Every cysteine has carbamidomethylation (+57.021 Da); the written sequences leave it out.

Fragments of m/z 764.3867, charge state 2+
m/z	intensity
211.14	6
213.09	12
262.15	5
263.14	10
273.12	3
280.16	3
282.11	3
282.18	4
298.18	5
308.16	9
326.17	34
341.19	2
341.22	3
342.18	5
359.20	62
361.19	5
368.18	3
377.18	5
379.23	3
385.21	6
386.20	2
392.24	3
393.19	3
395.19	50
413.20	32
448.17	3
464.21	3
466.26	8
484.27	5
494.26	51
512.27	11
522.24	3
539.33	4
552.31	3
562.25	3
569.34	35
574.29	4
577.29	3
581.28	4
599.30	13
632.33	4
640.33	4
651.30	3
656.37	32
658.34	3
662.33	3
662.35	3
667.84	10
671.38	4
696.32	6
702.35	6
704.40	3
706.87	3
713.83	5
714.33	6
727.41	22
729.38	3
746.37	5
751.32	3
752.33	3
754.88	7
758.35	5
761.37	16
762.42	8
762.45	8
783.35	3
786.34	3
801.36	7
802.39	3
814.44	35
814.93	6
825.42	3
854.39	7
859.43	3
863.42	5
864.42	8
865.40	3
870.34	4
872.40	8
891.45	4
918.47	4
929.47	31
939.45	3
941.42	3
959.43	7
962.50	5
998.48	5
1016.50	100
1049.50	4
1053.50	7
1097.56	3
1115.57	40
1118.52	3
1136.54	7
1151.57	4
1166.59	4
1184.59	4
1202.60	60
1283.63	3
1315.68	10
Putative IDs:
1. DPLSVSDSASPIPSR, near certain
Error: +0.8 ppm
Matched intensity: 72%
Bond coverage: 12 of 14
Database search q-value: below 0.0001
Residues the ladder does not order: P11-I12, S14-R15
Labelled peaks: {"int PL": 211.14, "b2": 213.09, "y2": 262.15, "a3": 298.18, "b3-H2O": 308.16, "b3": 326.17, "y3-H2O": 341.19, "y3-NH3": 342.18, "y3": 359.20, "b4-H2O": 395.19, "b4": 413.20, "b5-H2O": 494.26, "b5": 512.27, "y5-NH3": 552.31, "y5": 569.34, "b6": 599.30, "y6": 656.37, "y13++": 658.34, "b7-H2O": 696.32, "y14++": 706.87, "b7": 714.33, "y7": 727.41, "b8-H2O": 783.35, "b8": 801.36, "y8": 814.44, "b9-H2O": 854.39, "b9": 872.40, "y9": 929.47, "b10-H2O": 941.42, "b10": 959.43, "y10-H2O": 998.48, "y10": 1016.50, "y11-H2O": 1097.56, "y11": 1115.57, "y12-H2O": 1184.59, "y12": 1202.60, "y13": 1315.68}

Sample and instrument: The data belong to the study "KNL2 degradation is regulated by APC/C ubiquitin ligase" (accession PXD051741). The sample derives from Arabidopsis thaliana. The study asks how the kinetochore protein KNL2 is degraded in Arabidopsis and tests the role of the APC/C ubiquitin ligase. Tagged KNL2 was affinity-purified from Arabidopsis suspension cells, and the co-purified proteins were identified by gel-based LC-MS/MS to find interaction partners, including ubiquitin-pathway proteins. Conditions of this sample: extract: IgG bead affinity purification, in-gel tryptic digest. Protease for the digest: trypsin. The instrument was maXis.